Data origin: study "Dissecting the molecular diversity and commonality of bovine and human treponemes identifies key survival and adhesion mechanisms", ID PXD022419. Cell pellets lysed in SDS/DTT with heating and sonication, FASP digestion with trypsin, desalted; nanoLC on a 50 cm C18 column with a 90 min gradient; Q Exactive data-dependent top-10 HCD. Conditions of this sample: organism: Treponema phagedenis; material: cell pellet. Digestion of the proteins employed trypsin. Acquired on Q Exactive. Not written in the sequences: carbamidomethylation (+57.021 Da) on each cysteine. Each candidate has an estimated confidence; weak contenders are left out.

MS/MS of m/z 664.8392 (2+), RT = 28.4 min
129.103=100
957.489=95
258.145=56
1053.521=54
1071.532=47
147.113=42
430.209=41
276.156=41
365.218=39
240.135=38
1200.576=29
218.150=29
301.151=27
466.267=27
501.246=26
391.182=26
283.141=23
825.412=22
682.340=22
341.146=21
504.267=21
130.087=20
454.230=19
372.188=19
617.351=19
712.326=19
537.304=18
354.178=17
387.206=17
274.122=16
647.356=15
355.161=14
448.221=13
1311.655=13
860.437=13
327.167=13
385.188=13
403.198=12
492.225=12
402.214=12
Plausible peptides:
#1 KENPNELLDEK (99%)
Mass error: +1.4 ppm
Explained intensity: 69%
Cleavages seen: 9 of 10
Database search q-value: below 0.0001
Protein match: IMP dehydrogenase (FUT82_03890, A0A0B7H1R5)
Precursor neutral mass: 1327.664 Da
Assignments:
129.103=100 = y1-H2O
957.489=95 = y8
258.145=56 = b2
1053.521=54 = b9
1071.532=47 = y9
147.113=42 = y1
430.209=41 = none
276.156=41 = y2
365.218=39 = none
240.135=38 = b2-H2O
1200.576=29 = y10
218.150=29 = none
301.151=27 = none
466.267=27 = none
501.246=26 = none
391.182=26 = y3
283.141=23 = b5-H2O²⁺
825.412=22 = b7
682.340=22 = int. PNELLD
341.146=21 = int. ENP
504.267=21 = y4
130.087=20 = y1-NH3
454.230=19 = int. PNEL
372.188=19 = b3
617.351=19 = y5
712.326=19 = b6
537.304=18 = none
354.178=17 = b3-H2O
387.206=17 = none
274.122=16 = none
647.356=15 = none
355.161=14 = b3-NH3
448.221=13 = none
1311.655=13 = none
860.437=13 = y7
327.167=13 = none
385.188=13 = none
403.198=12 = none
492.225=12 = none
402.214=12 = none